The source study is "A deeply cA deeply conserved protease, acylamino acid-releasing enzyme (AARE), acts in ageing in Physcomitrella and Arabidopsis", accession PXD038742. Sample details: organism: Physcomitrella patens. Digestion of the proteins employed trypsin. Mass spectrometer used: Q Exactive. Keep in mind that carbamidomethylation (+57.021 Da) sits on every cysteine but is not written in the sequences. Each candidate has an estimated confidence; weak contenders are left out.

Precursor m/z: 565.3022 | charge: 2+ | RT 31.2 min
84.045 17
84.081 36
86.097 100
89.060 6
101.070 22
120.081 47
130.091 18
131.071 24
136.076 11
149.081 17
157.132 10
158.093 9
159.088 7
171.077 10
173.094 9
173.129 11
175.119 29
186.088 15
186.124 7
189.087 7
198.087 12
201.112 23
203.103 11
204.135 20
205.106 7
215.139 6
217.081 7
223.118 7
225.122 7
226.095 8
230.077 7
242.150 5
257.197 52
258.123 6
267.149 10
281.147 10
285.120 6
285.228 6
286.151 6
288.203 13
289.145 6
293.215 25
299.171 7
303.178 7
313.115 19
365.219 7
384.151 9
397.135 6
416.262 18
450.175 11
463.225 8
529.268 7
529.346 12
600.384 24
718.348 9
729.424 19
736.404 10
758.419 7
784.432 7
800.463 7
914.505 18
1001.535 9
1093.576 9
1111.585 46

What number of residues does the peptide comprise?
Length: 11 residues.

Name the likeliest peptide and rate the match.
QSGGAEAILQR (99%)

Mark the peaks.
86.097 imm. L/I | 175.119 y(1) | 600.384 y(5) | 101.070 a(1) | 313.115 b(4)-NH3 | 729.424 y(6) | 416.262 y(3) | 914.505 y(9) | 84.045 imm. E-H2O | 186.088 int GGA | 198.087 b(2)-H2O | 529.346 y(4) | 1001.535 y(10) | 158.093 y(1)-NH3 | 384.151 b(5)-NH3 | 303.178 y(2) | 365.219 y(6)++ | 800.463 y(7) | 286.151 y(2)-NH3

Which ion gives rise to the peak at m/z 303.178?
m/z 303.178, ion y(2), the last 2 residues (QR), charge 1+.

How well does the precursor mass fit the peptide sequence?
Calculated m/z: 565.3016; error: +1.0 ppm.

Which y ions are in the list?
y1, y2, y3, y4, y5, y6, y7, y9 and y10.

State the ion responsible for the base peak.
m/z 86.097: imm. L/I, the immonium ion of leucine or isoleucine.